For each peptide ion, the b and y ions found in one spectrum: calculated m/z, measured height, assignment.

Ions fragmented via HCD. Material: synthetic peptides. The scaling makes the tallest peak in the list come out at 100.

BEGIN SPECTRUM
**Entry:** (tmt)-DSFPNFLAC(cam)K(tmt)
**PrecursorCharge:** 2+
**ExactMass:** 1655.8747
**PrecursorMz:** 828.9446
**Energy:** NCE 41
[345.197 81] b1
[376.276 33] y1
[432.229 100] b2
[536.306 45] y2
[579.298 63] b3
[607.344 46] y3
[676.350 7] b4
[720.428 19] y4
[790.393 32] b5
[867.496 11] y5
[937.462 18] b6
[981.539 6] y6
[1050.546 8] b7
[1078.592 18] y7
[1121.583 3] b8
[1225.660 1] y8
[1312.692 2] y9
END SPECTRUM

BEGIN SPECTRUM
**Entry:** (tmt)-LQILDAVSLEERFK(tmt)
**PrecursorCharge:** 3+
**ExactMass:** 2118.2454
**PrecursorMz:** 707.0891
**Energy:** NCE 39
[262.176 1] y2²⁺
[340.226 50] y3²⁺
[343.254 71] b1
[376.276 45] y1
[404.748 100] y4²⁺
[469.269 5] y5²⁺
[471.313 71] b2
[523.344 45] y2
[525.811 7] y6²⁺
[569.327 10] y7²⁺
[584.397 42] b3
[618.861 5] y8²⁺
[654.380 99] y9²⁺
[679.445 6] y3
[697.481 17] b4
[711.893 16] y10²⁺
[768.435 22] y11²⁺
[798.962 8] b12²⁺
[808.488 8] y4
[812.508 58] b5
[824.977 17] y12²⁺
[883.545 28] b6
[889.006 23] y13²⁺
[937.530 5] y5
[1050.615 2] y6
[1069.646 6] b8
[1137.646 10] y7
[1236.715 2] y8
[1307.752 3] y9
[1311.772 2] b10
[1422.779 2] y10
[1535.863 1] y11
END SPECTRUM

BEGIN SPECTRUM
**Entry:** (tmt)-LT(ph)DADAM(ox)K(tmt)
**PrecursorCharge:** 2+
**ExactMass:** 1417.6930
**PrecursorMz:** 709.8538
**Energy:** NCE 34
[343.254 100] b1
[376.276 74] y1
[523.311 10] y2
[524.268 37] b2
[594.348 82] y3
[639.295 77] b3
[709.375 18] y4
[780.412 43] y5
[825.359 41] b5
[895.439 38] y6
END SPECTRUM

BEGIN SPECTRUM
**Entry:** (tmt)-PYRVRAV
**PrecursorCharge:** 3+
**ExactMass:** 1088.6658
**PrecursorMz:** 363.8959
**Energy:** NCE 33
[118.086 31] y1
[173.116 6] y3²⁺
[189.123 13] y2
[323.697 81] b3²⁺
[327.223 9] b1
[345.224 67] y3
[373.232 12] b4²⁺
[382.232 29] y6²⁺
[444.293 100] y4
[490.286 61] b2
END SPECTRUM

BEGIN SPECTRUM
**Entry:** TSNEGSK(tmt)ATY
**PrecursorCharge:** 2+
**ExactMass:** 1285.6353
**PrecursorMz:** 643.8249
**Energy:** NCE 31
[182.081 22] y1
[189.087 20] b2
[283.129 33] y2
[303.130 16] b3
[354.166 6] y3
[432.173 17] b4
[492.764 6] y7²⁺
[711.424 31] y4
[798.456 37] y5
[855.477 100] y6
[933.484 15] b7
[984.520 26] y7
[1098.563 12] y8
END SPECTRUM

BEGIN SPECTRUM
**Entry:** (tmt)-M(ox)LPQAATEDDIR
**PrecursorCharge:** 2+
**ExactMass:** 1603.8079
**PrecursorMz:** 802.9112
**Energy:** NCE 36
[175.119 15] y1
[288.203 100] y2
[377.206 17] b1
[403.230 15] y3
[490.290 10] b2
[518.257 5] y4
[558.270 1] y10²⁺
[647.299 2] y5
[715.401 2] b4
[748.347 2] y6
[786.438 2] b5
[819.384 3] y7
[857.475 2] b6
[890.421 5] y8
[1018.480 2] y9
[1115.533 35] y10
[1228.617 8] y11
[1317.619 5] b10
END SPECTRUM

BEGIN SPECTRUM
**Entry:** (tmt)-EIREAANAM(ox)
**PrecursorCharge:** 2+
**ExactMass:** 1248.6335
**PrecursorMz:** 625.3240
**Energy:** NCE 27
[166.053 38] y1
[237.090 21] y2
[351.133 7] y3
[359.213 15] b1
[379.224 10] b4²⁺
[414.742 5] b5²⁺
[450.261 10] b6²⁺
[472.297 9] b2
[507.283 45] b7²⁺
[542.801 100] b8²⁺
[757.441 7] b4
[891.435 17] y8
[899.515 12] b6
[1013.558 21] b7
[1084.595 22] b8
END SPECTRUM

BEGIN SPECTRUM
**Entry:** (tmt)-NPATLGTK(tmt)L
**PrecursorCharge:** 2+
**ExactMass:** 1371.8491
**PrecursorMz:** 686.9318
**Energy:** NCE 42
[344.213 100] b1
[441.266 11] b2
[489.360 18] y2
[512.303 19] b3
[590.407 11] y3
[613.351 21] b4
[621.385 5] b8²⁺
[647.429 37] y4
[726.435 9] b5
[760.513 15] y5
[783.456 6] b6
[861.561 13] y6
[884.504 4] b7
[932.598 5] y7
[1029.651 27] y8
END SPECTRUM

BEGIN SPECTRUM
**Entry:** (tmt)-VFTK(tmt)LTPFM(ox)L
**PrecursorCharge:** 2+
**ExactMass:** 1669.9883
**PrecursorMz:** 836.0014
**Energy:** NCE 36
[279.137 16] y2
[329.239 36] b1
[426.206 4] y3
[476.307 14] b2
[523.258 14] y4
[524.352 42] b5²⁺
[574.876 100] b6²⁺
[577.355 10] b3
[623.402 4] b7²⁺
[624.306 3] y5
[696.936 41] b8²⁺
[770.454 10] b9²⁺
[934.613 13] b4
[1047.697 12] b5
[1148.744 14] b6
[1195.696 1] y8
[1342.764 2] y9
END SPECTRUM

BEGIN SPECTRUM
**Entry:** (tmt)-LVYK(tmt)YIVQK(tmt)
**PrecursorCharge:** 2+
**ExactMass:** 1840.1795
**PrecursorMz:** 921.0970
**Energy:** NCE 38
[343.254 100] b1
[376.276 77] y1
[442.323 75] b2
[481.826 8] b4²⁺
[504.334 70] y2
[563.357 19] b5²⁺
[603.403 56] y3
[605.386 35] b3
[618.908 14] y6²⁺
[619.899 22] b6²⁺
[669.433 22] b7²⁺
[700.439 25] y7²⁺
[716.487 31] y4
[733.463 15] b8²⁺
[749.974 33] y8²⁺
[879.550 45] y5
[962.644 62] b4
[1125.707 55] b5
[1236.808 18] y6
[1238.791 46] b6
[1337.860 27] b7
[1399.871 20] y7
[1465.918 13] b8
[1498.940 17] y8
END SPECTRUM

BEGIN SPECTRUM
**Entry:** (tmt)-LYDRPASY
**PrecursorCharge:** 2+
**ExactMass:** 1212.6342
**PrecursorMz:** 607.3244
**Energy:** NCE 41
[182.081 37] y1
[269.113 26] y2
[343.254 63] b1
[389.226 20] b4²⁺
[437.203 20] y4
[506.318 48] b2
[593.304 56] y5
[621.345 100] b3
[708.331 22] y6
[871.394 24] y7
END SPECTRUM

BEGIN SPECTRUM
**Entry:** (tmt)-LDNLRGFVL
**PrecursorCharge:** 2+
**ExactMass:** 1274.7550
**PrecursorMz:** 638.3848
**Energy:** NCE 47
[132.102 10] y1
[231.170 27] y2
[343.254 37] b1
[421.258 17] b5²⁺
[449.769 6] b6²⁺
[458.281 96] b2
[523.303 3] b7²⁺
[572.324 100] b3
[591.361 9] y5
[685.408 32] b4
[704.445 6] y6
[818.488 24] y7
[933.515 7] y8
END SPECTRUM

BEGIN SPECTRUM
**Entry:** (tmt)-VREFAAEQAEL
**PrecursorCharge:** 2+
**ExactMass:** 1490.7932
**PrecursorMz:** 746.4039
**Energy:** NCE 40
[132.102 21] y1
[261.145 2] y2
[329.239 12] b1
[416.748 23] b5²⁺
[452.266 32] b6²⁺
[485.340 9] b2
[516.787 100] b7²⁺
[580.817 95] b8²⁺
[614.382 5] b3
[616.335 16] b9²⁺
[680.857 4] b10²⁺
[761.451 5] b4
[832.488 14] b5
[903.525 16] b6
[1032.568 39] b7
[1160.626 9] b8
[1231.663 2] b9
END SPECTRUM

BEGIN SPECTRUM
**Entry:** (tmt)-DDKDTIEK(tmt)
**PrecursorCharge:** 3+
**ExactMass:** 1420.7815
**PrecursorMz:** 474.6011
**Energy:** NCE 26
[309.705 4] y3²⁺
[345.197 3] b1
[352.177 15] b4²⁺
[360.229 2] y4²⁺
[376.276 39] y1
[402.700 28] b5²⁺
[459.243 20] b6²⁺
[481.790 2] y6²⁺
[505.318 100] y2
[523.764 7] b7²⁺
[539.303 3] y7²⁺
[588.319 9] b3
[618.402 21] y3
[703.346 14] b4
[719.450 6] y4
[804.394 3] b5
END SPECTRUM